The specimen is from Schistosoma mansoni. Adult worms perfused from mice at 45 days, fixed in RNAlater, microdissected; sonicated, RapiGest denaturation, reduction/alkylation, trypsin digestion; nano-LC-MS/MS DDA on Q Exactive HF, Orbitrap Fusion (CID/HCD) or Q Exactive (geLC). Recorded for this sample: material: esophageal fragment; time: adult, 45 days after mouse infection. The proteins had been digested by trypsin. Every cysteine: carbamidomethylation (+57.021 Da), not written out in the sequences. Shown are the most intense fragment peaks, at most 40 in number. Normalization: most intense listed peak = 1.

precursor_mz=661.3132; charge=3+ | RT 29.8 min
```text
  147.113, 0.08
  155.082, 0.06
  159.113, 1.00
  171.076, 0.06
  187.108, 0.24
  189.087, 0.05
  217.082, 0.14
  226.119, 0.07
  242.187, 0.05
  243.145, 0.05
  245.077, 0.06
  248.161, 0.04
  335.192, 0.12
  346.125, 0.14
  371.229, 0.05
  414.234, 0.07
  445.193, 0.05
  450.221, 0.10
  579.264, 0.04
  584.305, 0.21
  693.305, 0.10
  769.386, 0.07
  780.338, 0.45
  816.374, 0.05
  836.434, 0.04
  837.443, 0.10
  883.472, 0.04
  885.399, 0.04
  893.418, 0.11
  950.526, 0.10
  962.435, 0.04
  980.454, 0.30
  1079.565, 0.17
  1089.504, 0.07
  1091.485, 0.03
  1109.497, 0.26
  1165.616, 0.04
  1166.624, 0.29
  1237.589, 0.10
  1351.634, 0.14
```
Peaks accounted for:
m/z 147.113: y1
m/z 159.113: a2
m/z 171.076: int ST-H2O
m/z 187.108: b2
m/z 189.087: int ST
m/z 217.082: int TD
m/z 243.145: int NK
m/z 245.077: int DE
m/z 248.161: y2
m/z 335.192: y3
m/z 346.125: int TDE
m/z 445.193: int VTDE
m/z 450.221: y4
m/z 579.264: y5
m/z 693.305: y6
m/z 780.338: y7
m/z 893.418: y8
m/z 962.435: y9-H2O
m/z 980.454: y9
m/z 1089.504: b10
m/z 1091.485: y10-H2O
m/z 1109.497: y10
m/z 1237.589: y11
m/z 1351.634: y12
Peptide matches:
#1 SVTDEVNKESISNEDSTK | 0.99
Chemical formula: C79H132N22O37; Calculated mass: 1980.9124 Da; Precursor mass error: +2.7 ppm; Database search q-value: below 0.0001; Precursor neutral mass: 1980.918 Da